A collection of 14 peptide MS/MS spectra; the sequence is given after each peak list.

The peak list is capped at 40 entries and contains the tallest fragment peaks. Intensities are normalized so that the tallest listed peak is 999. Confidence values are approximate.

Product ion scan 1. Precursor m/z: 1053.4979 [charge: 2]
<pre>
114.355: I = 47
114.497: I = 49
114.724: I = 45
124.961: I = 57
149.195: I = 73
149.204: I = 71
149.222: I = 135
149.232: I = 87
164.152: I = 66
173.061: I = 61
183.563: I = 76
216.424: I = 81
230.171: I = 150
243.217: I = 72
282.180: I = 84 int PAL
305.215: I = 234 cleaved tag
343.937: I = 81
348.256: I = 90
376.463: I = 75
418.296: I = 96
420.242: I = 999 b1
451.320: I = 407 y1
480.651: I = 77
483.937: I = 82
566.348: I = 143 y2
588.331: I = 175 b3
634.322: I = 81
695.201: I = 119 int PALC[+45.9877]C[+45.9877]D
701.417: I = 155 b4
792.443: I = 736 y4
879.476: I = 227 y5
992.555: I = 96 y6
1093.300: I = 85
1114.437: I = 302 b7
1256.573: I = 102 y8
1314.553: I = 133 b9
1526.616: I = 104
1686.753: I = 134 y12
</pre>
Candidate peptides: {"[+304.2071]-DPALC[+45.9877]C[+45.9877]DLSPEDK[+304.2071]": "90%"}

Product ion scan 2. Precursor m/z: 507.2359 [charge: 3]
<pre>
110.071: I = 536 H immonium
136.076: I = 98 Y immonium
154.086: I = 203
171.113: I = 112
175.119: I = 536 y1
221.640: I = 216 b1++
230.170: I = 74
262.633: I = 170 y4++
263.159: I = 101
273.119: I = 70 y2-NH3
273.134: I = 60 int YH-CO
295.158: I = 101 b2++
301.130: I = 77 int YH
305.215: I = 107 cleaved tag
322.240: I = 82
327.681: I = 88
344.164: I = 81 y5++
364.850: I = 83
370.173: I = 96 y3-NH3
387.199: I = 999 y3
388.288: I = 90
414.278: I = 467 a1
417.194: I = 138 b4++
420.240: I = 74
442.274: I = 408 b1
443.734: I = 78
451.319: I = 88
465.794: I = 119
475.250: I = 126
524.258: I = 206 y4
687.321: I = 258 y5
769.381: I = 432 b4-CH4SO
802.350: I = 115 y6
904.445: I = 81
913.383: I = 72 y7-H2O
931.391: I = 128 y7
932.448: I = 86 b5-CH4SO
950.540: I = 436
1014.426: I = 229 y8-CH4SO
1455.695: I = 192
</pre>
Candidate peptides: {"(+304.21)-HM(+15.99)EDYHPDR": "99%"}
Calculated mass: 1518.6846 Da | Matched intensity: 74% | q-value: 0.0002 | Organism: Mus musculus

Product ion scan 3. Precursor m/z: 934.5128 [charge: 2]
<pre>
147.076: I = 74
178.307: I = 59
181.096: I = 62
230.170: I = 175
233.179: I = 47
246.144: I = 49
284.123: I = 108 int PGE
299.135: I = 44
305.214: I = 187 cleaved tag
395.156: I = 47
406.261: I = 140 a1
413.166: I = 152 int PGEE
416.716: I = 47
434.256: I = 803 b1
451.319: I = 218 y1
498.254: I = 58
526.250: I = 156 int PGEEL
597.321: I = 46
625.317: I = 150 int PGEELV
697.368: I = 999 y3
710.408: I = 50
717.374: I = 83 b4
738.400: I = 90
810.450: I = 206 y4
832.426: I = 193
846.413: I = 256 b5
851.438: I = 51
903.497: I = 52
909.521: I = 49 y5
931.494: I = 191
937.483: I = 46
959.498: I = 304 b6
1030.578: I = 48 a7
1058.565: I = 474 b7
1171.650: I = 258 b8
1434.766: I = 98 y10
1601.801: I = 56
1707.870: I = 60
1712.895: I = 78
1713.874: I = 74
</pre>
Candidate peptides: {"[+304.2071]-EPGEELVIPC[+45.9877]K[+304.2071]": "90%"}
Organism: Mus musculus

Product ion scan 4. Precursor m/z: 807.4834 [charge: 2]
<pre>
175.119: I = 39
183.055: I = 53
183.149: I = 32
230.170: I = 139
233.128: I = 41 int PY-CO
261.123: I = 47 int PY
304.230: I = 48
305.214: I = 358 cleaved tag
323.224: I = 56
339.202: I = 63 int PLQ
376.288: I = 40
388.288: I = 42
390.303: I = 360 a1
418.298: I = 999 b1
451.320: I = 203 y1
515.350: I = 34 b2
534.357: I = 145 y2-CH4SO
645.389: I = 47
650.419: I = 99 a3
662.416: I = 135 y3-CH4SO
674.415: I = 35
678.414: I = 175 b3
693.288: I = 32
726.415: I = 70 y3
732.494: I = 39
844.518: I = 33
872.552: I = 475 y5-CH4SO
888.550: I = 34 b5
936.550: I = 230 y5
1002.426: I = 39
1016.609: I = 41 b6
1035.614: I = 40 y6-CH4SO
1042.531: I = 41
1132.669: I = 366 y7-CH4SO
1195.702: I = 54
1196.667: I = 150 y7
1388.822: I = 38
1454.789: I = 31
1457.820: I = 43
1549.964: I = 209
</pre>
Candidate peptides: {"(+304.21)-LPYPLQM(+15.99)K(+304.21)": "99%"}
Calculated mass: 1612.9508 Da | Matched intensity: 79% | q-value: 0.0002 | Organism: Mus musculus

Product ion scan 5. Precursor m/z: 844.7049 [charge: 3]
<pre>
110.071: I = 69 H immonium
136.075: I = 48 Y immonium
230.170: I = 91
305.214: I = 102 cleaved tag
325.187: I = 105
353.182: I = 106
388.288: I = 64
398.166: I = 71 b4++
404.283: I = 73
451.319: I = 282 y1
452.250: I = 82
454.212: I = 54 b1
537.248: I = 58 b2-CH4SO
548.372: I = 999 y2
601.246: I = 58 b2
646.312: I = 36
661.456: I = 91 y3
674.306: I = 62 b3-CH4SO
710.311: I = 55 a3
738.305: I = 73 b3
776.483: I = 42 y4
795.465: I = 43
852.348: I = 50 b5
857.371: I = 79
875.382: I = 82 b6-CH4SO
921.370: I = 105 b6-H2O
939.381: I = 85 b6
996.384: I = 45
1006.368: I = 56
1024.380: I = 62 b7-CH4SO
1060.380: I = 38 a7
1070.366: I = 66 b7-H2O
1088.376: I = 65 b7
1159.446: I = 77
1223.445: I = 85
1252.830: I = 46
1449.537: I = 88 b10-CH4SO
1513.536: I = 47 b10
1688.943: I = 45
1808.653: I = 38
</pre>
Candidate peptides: {"[+304.2071]-C[+45.9877]M[+15.9949]HGGSC[+45.9877]YFDENDLPK[+304.2071]": "90%"}
Organism: Mus musculus

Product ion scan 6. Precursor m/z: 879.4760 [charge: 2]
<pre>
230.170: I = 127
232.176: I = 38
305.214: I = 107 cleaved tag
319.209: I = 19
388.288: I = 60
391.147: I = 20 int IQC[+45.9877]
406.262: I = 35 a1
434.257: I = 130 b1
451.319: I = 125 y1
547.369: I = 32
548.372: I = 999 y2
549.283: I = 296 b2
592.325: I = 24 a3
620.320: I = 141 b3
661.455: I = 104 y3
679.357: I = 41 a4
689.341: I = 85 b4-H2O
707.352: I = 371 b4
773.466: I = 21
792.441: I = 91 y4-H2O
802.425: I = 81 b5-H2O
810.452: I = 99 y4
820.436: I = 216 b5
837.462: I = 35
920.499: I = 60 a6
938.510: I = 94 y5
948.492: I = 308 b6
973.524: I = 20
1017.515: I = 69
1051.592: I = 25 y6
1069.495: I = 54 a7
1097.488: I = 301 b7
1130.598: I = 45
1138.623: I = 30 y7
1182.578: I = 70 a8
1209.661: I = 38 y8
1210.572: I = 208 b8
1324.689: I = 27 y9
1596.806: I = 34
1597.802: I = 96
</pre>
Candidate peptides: {"[+304.2071]-EDASIQC[+45.9877]LPK[+304.2071]": "90%"}
Organism: Mus musculus

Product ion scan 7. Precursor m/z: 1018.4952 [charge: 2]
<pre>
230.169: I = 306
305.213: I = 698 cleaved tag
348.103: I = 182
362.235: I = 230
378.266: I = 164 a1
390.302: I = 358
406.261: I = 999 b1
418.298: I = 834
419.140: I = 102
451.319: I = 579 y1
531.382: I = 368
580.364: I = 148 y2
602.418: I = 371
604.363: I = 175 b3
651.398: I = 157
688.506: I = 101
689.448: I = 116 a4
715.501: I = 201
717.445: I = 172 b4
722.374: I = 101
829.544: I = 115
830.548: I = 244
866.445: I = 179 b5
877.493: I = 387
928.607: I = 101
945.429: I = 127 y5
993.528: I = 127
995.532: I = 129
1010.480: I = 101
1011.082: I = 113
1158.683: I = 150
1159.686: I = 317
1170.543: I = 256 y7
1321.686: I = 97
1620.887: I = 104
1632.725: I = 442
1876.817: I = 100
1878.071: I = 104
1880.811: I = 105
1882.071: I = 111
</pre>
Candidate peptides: {"[+304.2071]-TPTLC[+45.9877]PQSC[+45.9877]EEK[+304.2071]": "90%"}
Organism: Mus musculus

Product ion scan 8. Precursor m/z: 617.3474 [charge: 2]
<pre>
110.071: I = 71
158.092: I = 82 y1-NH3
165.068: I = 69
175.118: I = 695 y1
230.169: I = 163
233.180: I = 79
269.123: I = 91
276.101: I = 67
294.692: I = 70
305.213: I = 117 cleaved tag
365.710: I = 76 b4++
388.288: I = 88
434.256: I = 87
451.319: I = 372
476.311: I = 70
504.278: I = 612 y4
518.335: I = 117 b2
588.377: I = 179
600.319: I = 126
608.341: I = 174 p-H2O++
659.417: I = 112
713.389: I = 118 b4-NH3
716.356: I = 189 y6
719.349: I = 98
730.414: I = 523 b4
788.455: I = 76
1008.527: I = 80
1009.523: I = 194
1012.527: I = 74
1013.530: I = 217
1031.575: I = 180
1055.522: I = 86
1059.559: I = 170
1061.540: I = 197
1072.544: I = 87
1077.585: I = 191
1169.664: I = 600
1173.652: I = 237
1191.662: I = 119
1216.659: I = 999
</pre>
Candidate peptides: {"(+304.21)-GRPDISER": "85%", "other": "15%"}
Calculated mass: 1232.6798 Da | Matched intensity: 34% | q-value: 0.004 | Organism: Mus musculus

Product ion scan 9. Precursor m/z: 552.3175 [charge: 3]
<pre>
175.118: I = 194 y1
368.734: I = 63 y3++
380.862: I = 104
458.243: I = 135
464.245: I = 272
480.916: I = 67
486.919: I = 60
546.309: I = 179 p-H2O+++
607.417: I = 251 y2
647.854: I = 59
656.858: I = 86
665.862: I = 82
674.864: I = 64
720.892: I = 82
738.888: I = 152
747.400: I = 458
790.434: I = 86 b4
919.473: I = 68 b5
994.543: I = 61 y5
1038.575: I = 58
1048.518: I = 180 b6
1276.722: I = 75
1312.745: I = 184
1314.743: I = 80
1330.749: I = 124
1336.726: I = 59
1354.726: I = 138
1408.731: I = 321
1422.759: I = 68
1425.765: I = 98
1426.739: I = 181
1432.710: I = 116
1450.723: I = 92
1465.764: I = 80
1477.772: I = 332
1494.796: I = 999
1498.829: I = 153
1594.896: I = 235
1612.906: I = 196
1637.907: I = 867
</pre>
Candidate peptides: {"(+304.21)-AREEEEK(+304.21)R": "99%"}
Calculated mass: 1653.9295 Da | Matched intensity: 15% | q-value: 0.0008

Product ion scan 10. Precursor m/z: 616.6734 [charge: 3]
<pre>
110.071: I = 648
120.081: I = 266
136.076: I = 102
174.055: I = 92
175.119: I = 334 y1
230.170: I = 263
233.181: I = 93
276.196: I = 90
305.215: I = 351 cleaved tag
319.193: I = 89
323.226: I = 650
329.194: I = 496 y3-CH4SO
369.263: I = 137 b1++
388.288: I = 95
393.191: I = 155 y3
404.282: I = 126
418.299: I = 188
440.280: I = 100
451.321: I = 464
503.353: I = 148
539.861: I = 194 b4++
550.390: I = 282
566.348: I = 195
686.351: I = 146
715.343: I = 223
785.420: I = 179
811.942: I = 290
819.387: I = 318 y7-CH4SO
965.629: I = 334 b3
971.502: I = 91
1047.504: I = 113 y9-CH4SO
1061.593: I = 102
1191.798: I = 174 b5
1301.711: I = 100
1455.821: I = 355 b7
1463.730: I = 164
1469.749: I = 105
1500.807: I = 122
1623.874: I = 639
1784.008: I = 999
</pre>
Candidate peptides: {"[+304.2071]-K[+304.2071]LDLIC[+45.9877]DAM[+15.9949]R": "90%"}
Organism: Mus musculus

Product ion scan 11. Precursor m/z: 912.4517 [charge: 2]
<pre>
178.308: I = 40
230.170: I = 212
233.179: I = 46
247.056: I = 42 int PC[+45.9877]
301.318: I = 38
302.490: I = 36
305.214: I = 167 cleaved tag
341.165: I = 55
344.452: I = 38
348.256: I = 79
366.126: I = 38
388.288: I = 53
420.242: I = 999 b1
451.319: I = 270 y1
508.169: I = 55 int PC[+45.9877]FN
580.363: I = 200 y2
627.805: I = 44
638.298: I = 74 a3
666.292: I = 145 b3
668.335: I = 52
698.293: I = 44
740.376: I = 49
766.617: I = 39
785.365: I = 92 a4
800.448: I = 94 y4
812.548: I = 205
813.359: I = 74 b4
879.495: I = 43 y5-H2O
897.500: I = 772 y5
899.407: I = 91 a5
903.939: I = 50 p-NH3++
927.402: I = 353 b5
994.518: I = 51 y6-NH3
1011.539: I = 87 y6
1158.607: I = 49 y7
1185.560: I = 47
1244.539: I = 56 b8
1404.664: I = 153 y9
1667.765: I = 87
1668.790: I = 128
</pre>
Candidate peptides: {"[+304.2071]-DPC[+45.9877]FNPGYEK[+304.2071]": "90%"}
Organism: Mus musculus

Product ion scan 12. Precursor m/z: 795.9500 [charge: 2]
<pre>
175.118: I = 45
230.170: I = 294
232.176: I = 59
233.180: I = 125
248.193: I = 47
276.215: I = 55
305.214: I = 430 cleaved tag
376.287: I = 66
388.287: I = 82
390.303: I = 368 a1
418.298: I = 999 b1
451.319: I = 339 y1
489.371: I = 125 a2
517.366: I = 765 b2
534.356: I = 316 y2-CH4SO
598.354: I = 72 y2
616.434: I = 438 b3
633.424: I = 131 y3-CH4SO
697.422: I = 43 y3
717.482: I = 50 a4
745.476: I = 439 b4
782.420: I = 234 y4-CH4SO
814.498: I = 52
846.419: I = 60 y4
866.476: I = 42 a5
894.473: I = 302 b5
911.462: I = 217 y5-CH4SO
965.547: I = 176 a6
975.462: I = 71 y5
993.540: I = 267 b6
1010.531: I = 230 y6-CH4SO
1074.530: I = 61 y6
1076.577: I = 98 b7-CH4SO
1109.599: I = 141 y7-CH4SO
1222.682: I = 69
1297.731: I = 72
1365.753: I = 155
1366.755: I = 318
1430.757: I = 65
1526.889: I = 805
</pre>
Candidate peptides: {"[+304.2071]-LVVEC[+45.9877]VM[+15.9949]K[+304.2071]": "90%"}
Organism: Mus musculus

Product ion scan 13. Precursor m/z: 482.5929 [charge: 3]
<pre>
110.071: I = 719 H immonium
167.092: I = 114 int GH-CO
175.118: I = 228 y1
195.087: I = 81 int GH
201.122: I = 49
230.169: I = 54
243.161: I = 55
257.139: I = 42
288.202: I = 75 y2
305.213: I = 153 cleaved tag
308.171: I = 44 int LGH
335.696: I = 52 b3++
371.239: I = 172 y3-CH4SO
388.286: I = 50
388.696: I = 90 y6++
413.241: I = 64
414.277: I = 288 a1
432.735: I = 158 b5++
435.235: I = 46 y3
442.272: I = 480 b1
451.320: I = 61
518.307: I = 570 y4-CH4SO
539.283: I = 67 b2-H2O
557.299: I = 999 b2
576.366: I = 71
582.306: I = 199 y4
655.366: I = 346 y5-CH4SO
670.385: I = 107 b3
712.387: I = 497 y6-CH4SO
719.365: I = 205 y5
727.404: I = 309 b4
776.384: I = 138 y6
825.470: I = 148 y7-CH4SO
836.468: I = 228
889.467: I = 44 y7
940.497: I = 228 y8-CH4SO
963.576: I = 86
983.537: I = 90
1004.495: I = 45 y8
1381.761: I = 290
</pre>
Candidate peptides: {"(+304.21)-HDLGHFM(+15.99)LR": "99%"}
Calculated mass: 1444.7570 Da | Matched intensity: 85% | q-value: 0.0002 | Organism: Mus musculus

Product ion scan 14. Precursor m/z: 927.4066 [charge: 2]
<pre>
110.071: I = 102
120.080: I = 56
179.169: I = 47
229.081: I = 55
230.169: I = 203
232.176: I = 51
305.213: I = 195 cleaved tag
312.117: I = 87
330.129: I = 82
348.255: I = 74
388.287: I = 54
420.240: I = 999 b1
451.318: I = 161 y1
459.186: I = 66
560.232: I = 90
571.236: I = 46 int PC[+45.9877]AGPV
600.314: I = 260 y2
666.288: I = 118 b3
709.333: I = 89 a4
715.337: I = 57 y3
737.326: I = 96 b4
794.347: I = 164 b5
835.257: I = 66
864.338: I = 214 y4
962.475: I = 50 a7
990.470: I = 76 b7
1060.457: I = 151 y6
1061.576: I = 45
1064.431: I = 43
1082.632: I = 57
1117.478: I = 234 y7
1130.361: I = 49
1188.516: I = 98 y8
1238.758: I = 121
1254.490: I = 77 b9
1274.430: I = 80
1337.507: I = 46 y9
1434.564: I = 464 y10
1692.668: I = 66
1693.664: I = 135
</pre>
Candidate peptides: {"[+304.2071]-DPC[+45.9877]AGPVC[+45.9877]DC[+45.9877]K[+304.2071]": "90%"}
Organism: Mus musculus

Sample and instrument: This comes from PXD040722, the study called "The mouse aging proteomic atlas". Sample from Mus musculus. The proteins were cleaved with trypsin. Which instrument? Orbitrap Fusion Lumos.